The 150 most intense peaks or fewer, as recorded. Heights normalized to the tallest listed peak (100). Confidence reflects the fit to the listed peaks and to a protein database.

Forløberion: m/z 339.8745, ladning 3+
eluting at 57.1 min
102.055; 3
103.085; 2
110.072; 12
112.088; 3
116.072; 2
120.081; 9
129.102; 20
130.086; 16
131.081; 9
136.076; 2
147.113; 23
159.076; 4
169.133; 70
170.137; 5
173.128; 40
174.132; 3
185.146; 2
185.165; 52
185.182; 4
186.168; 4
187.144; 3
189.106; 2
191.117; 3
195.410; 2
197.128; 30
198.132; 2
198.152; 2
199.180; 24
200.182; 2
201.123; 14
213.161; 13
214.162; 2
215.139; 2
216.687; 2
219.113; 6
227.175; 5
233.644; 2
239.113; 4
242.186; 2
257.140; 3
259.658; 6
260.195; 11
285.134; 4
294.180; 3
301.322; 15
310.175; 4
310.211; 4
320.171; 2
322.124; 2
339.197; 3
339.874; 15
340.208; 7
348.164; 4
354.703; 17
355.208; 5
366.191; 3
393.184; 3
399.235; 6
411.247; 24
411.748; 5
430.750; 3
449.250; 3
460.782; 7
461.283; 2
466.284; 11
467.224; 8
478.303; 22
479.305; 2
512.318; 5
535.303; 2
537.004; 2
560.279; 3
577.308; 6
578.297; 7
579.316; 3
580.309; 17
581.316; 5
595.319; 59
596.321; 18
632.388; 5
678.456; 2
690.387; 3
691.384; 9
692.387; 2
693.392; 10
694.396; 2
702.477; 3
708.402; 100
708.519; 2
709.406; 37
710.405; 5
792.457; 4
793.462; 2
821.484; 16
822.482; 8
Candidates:
* PVIIERYK (99%)
Molecular formula: C48H80N12O12
Calculated monoisotopic mass: 1016.6019 Da
Precursor mass error: -0.2 ppm
Explained intensity: 71%
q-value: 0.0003
Termini: one end was not made by the enzyme
Stretches of unproven order: none
Interpreted peaks:
mz,ion
102.055,imm E
112.088,imm R-NH3
129.102,y1-H2O+
130.086,y1-NH3+
136.076,imm Y
147.113,y1+
169.133,a2+
170.137,a2+ 13C
185.165,int VI-CO
186.168,int VI-CO 13C
197.128,b2+
198.132,b2+ 13C
199.180,int II-CO
200.182,int II-CO 13C
213.161,int VI
214.162,int VI 13C
227.175,int II
233.644,y3++
310.175,y2+
310.211,b3+
320.171,int RY
339.874,parent+++
340.208,parent+++ 13C
354.703,y5++
355.208,y5++ 13C
399.235,int IER
411.247,y6++
411.748,y6++ 13C
449.250,y3-NH3+
460.782,y7++
461.283,y7++ 13C
466.284,y3+
512.318,int IIER
577.308,y4-H2O+
578.297,y4-NH3+
595.319,y4+
596.321,y4+ 13C
690.387,y5-H2O+
691.384,y5-NH3+
692.387,y5-NH3+ 13C
708.402,y5+
709.406,y5+ 13C
710.405,y5+ 13C2
821.484,y6+
822.482,y6+ 13C

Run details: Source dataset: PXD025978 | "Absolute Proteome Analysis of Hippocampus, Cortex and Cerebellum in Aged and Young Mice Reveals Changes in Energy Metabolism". Sample organism: Mus musculus. Experimental condition: strain: C57BL/10J; extract: SDS lysate, MED FASP LysC and trypsin digest. Enzyme: trypsin. MS2 spectra: HCD, acquired on Q Exactive HF.